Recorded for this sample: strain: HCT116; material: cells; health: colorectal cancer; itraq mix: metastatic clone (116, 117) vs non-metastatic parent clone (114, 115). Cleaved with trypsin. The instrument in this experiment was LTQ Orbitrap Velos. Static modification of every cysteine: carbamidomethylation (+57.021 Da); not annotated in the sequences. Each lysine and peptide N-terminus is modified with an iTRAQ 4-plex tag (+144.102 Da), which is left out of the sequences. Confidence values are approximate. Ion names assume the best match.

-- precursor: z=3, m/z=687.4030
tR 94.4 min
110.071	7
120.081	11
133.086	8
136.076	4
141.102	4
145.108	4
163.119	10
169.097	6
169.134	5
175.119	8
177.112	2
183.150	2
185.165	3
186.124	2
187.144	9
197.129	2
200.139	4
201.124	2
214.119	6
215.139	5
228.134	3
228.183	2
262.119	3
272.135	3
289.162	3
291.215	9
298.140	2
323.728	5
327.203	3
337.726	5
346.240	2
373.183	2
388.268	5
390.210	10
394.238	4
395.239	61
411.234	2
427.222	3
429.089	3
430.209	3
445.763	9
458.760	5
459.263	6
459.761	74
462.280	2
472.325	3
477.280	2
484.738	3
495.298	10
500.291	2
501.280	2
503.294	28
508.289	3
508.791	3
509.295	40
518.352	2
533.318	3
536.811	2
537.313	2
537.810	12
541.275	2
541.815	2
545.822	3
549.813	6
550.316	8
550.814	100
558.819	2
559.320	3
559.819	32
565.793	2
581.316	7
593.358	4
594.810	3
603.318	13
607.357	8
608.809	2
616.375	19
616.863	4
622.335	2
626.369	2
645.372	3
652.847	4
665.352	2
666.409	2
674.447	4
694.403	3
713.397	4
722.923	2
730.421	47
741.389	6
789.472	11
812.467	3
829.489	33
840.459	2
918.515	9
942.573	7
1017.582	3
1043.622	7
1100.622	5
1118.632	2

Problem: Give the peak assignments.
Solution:
b8-H2O++: 550.814
b6++: 459.761
b5++: 395.239
y6: 730.421
b7++: 509.295
y7: 829.489
b8++: 559.819
y4: 503.294
y5: 616.375
b5: 789.472
y3: 390.210
b6: 918.515
internal TI-CO: 187.144
b9-H2O++: 607.357
y1: 175.119
y9: 1043.622
y8: 942.573
internal VN: 214.119
b8-H2O: 1100.622
internal TI: 215.139
b4++: 337.726
y6-NH3: 713.397
intact tag: 145.108
b4: 674.447
internal NI-CO: 200.139
y2-NH3: 272.135
internal IVN: 327.203
b7: 1017.582
y2: 289.162
y7-NH3: 812.467
internal NI: 228.134
internal TI-H2O: 197.129
internal VT: 201.124
y3-NH3: 373.183
b11++: 722.923
b8: 1118.632
b7-H2O++: 500.291
internal VN-CO: 186.124
b2: 518.352

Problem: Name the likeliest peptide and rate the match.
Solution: TKGVDEVTIVNILTNR, probability 99%